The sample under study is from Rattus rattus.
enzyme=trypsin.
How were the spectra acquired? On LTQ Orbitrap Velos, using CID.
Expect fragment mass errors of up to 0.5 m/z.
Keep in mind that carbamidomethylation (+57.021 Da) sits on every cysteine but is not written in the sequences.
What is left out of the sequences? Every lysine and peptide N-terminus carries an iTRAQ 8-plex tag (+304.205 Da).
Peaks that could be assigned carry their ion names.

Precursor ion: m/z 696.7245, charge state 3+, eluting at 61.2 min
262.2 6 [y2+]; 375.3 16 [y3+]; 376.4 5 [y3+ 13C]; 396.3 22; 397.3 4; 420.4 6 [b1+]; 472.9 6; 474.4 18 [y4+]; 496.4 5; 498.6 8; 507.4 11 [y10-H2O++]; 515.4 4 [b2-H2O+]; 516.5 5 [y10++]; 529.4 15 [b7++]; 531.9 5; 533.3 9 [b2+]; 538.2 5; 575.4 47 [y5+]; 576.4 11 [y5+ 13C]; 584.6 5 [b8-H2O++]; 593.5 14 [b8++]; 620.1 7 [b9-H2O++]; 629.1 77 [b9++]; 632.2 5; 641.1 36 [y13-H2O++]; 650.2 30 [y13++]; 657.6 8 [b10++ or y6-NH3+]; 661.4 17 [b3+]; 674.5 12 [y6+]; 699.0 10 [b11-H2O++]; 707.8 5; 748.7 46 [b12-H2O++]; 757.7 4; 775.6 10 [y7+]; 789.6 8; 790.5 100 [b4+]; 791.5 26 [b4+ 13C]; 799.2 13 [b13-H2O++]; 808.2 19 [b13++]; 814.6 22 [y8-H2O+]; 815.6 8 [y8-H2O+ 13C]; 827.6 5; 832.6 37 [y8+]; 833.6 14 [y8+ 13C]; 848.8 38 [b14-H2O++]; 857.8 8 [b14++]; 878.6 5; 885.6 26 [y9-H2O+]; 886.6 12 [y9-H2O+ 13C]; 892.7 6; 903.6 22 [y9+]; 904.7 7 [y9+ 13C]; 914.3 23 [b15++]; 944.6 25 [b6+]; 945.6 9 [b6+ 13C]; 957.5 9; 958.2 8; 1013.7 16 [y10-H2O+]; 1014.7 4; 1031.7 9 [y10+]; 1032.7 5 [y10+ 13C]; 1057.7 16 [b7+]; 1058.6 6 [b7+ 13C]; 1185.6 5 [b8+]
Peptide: DIQEPGLQAGTVTVISR 99%
Mods: only the fixed ones | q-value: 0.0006 | Observed mass: 2087.152 Da